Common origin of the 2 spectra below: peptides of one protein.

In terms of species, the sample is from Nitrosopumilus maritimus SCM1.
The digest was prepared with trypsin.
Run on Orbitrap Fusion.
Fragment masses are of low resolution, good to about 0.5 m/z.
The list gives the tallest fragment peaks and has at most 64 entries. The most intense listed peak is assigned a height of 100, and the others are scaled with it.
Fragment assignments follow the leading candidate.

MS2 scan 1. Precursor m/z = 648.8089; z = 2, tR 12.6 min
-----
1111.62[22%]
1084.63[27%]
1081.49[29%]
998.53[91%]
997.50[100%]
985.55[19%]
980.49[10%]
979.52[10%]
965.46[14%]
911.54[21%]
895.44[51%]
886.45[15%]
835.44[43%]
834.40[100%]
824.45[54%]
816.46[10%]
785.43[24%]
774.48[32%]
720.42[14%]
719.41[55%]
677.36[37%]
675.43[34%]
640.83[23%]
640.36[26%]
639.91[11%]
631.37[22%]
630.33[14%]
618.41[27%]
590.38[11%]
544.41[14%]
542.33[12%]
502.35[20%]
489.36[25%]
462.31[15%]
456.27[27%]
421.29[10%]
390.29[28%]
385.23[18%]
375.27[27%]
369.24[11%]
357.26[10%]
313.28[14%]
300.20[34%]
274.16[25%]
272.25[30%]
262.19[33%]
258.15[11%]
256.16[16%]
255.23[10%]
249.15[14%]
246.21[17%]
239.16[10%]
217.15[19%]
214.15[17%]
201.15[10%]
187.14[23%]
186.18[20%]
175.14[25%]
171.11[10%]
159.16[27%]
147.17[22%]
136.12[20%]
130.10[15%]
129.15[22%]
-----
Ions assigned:
834.40 y7+
997.50 y8+
719.41 y6+
835.44 y7+ 13C
300.20 b3+
272.25 a3+
390.29 y3+
159.16 a2+
618.41 y5+
489.36 y4+
175.14 y1+
187.14 b2+
136.12 Imm-Y
720.42 y6+ 13C
639.91 precursor-H2O++
980.49 y8-NH3+
979.52 y8-H2O+
816.46 y7-H2O+
Proposed sequence: ADIYDTEVSQR - high, 99%

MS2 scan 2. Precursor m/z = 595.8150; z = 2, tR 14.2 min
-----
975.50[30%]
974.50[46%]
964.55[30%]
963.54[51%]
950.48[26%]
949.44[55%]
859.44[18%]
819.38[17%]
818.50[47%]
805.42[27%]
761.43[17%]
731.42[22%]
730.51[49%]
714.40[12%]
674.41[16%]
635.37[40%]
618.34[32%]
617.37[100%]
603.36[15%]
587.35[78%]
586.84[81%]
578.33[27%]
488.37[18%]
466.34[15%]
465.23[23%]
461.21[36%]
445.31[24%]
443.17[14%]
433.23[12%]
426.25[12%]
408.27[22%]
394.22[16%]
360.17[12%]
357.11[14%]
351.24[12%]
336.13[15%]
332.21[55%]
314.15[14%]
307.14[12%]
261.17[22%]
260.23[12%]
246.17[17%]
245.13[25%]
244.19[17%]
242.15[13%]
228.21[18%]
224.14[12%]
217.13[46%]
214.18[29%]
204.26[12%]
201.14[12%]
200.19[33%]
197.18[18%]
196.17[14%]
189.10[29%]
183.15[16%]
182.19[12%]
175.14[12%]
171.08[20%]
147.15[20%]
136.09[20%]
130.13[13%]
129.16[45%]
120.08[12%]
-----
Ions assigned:
586.84 precursor-H2O++
963.54 y10+
129.16 y1-H2O+
635.37 y6+
200.19 a2+
964.55 y10+ 13C
805.42 y8+
578.33 y5+
465.23 y4+
147.15 y1+
228.21 b2+
394.22 y3+
443.17 b5+
307.14 y2+
426.25 b5-NH3+
Proposed sequence: QVGTGLGLASC(cam)K - high, 98%

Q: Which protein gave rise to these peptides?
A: histidine kinase (Nmar_0460, A9A170).

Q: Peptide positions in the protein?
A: ADIYDTEVSQR (183-193), QVGTGLGLASCK (562-573).

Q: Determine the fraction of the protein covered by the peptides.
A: 23 of 600 residues; coverage 4%.